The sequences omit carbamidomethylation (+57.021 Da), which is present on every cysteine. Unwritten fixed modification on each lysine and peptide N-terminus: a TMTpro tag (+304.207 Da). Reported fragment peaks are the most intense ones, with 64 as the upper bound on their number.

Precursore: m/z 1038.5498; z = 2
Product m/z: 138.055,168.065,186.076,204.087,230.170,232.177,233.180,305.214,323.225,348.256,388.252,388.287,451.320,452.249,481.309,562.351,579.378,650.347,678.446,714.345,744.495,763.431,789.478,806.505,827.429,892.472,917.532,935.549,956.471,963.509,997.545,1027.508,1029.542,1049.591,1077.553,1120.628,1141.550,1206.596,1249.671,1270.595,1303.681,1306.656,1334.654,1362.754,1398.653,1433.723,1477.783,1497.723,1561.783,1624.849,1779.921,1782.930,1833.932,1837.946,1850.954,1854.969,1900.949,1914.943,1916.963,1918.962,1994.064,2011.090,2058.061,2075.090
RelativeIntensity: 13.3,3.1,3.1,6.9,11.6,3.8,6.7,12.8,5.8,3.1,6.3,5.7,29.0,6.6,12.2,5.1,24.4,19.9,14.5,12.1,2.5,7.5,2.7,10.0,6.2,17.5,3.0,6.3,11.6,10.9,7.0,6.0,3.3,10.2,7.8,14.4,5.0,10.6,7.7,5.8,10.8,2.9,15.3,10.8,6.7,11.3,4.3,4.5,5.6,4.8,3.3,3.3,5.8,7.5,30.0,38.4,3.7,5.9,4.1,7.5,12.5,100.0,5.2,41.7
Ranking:
- M(ox)FDLEANEQVQK (high)
Modifications: oxidation on M1
Molecular formula: C78[13C]14H148N18[15N]4O29S
Calculated monoisotopic mass: 2075.0854 Da
Precursor mass error: -0.2 ppm
Bonds covered: 11 of 11
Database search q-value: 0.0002
Protein match: A-type potassium channel modulatory protein DPP6 (Dpp6, P46101)
Species: Rattus norvegicus
Observed mass: 2075.085 Da
Interpreted peaks:
  305.214 tag ion
  451.320 y1
  452.249 b1
  562.351 y2-17
  579.378 y2
  650.347 b3-64
  678.446 y3
  714.345 b3
  763.431 b4-64
  789.478 y4-17
  806.505 y4
  827.429 b4
  892.472 b5-64
  917.532 y5-18
  935.549 y5
  956.471 b5
  963.509 b6-64
  1027.508 b6
  1029.542 p-18^2
  1049.591 y6
  1077.553 b7-64
  1120.628 y7
  1141.550 b7
  1206.596 b8-64
  1249.671 y8
  1270.595 b8
  1334.654 b9-64
  1362.754 y9
  1398.653 b9
  1433.723 b10-64
  1477.783 y10
  1497.723 b10
  1561.783 b11-64
  1624.849 y11

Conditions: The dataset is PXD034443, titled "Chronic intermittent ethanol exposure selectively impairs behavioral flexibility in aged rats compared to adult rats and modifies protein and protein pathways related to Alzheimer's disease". organism=Rattus norvegicus. Experimental condition: material: hippocampus; time: aged (70 weeks old at start); tmt mix: ethanol gavage and water gavage rats; fraction: 20. The digestion used trypsin. Recorded on Q Exactive HF.